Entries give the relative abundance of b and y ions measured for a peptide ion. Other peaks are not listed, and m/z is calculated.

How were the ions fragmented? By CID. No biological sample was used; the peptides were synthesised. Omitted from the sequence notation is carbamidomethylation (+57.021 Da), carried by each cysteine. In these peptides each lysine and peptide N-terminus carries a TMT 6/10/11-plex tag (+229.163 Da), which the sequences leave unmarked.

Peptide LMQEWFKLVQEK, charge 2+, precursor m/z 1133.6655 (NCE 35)
343.254 (120) "b1"
376.276 (400) "y1"
474.295 (270) "b2"
505.318 (320) "y2"
602.353 (430) "b3"
633.377 (650) "y3"
675.431 (120) "y7²⁺"
711.404 (290) "b7²⁺"
731.396 (870) "b4"
732.445 (670) "y4"
768.471 (730) "y8²⁺"
817.481 (360) "b9²⁺"
832.992 (170) "y9²⁺"
845.529 (750) "y5"
881.510 (410) "b10²⁺"
897.022 (210) "y10²⁺"
917.475 (560) "b5"
946.031 (330) "b11²⁺"
962.542 (630) "y11²⁺"
1064.544 (430) "b6"
1202.787 (620) "y6"
1349.856 (690) "y7"
1421.802 (750) "b7"
1534.886 (740) "b8"
1535.935 (1000) "y8"
1633.954 (710) "b9"
1664.978 (280) "y9"
1762.013 (300) "b10"
1793.036 (190) "y10"
1891.055 (360) "b11"
1924.077 (210) "y11"

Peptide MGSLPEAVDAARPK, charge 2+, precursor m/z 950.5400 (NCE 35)
361.211 (50) "b1"
376.276 (60) "y1"
418.232 (70) "b2"
473.328 (130) "y2"
505.264 (380) "b3"
618.348 (380) "b4"
629.430 (30) "y3"
641.869 (80) "y10²⁺"
698.411 (50) "y11²⁺"
700.467 (70) "y4"
714.379 (90) "b12²⁺"
715.401 (20) "b5"
741.927 (10) "y12²⁺"
762.906 (40) "b13²⁺"
770.438 (70) "y13²⁺"
771.504 (1000) "y5"
844.444 (200) "b6"
886.531 (270) "y6"
915.481 (100) "b7"
985.599 (50) "y7"
1014.549 (80) "b8"
1056.636 (210) "y8"
1129.576 (620) "b9"
1185.679 (30) "y9"
1200.613 (30) "b10"
1271.650 (50) "b11"
1282.732 (850) "y10"
1395.816 (80) "y11"
1427.751 (70) "b12"
1482.848 (40) "y12"
1524.804 (20) "b13"
1539.869 (130) "y13"

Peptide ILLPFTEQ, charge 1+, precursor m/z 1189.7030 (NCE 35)
343.254 (70) "b1"
377.167 (10) "y3"
456.338 (400) "b2"
569.422 (1000) "b3"
621.288 (350) "y5"
666.475 (40) "b4"
734.372 (110) "y6"
813.544 (210) "b5"
847.456 (50) "y7"
914.591 (220) "b6"
1043.634 (650) "b7"

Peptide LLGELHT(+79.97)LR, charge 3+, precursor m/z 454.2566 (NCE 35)
175.119 (130) "y1"
235.112 (10) "y3²⁺"
288.203 (380) "y2"
303.642 (440) "y4²⁺"
343.254 (130) "b1"
360.184 (880) "y5²⁺"
424.705 (50) "y6²⁺"
446.776 (210) "b6²⁺"
456.338 (20) "b2"
469.217 (80) "y3"
509.758 (100) "y8²⁺"
513.360 (110) "b3"
537.283 (220) "b7²⁺"
593.825 (10) "b8²⁺"
606.276 (200) "y4"
642.402 (1000) "b4"
719.360 (30) "y5"
755.486 (340) "b5"

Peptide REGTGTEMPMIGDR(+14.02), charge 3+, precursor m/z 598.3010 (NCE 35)
189.135 (170) "y1"
193.639 (10) "b1²⁺"
258.161 (20) "b2²⁺"
286.671 (20) "b3²⁺"
303.157 (20) "y5²⁺"
304.162 (40) "y2"
351.684 (160) "y6²⁺"
361.183 (80) "y3"
365.706 (20) "b5²⁺"
386.271 (30) "b1"
416.230 (80) "b6²⁺"
417.204 (40) "y7²⁺"
474.267 (150) "y4"
480.751 (940) "b7²⁺"
481.725 (130) "y8²⁺"
515.314 (40) "b2"
532.249 (40) "y9²⁺"
546.271 (450) "b8²⁺"
560.760 (60) "y10²⁺"
572.335 (280) "b3"
594.798 (10) "b9²⁺"
605.308 (70) "y5"
611.284 (10) "y11²⁺"
639.794 (10) "y12²⁺"
660.318 (100) "b10²⁺"
673.383 (20) "b4"
702.360 (500) "y6"
704.316 (130) "y13²⁺"
716.860 (120) "b11²⁺"
730.405 (30) "b5"
745.371 (120) "b12²⁺"
802.884 (1000) "b13²⁺"
831.452 (10) "b6"
833.401 (160) "y7"
960.495 (80) "b7"
962.443 (40) "y8"
1063.491 (10) "y9"
1091.535 (70) "b8"
1120.513 (10) "y10"

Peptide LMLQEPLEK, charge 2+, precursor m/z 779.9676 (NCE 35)
343.254 (150) "b1"
376.276 (130) "y1"
474.295 (220) "b2"
505.318 (70) "y2"
543.324 (60) "y7²⁺"
587.379 (200) "b3"
618.402 (40) "y3"
715.437 (1000) "b4"
844.480 (610) "b5"
941.533 (10) "b6"
972.556 (170) "y6"
1054.617 (60) "b7"
1085.640 (190) "y7"
1183.659 (110) "b8"
1216.681 (220) "y8"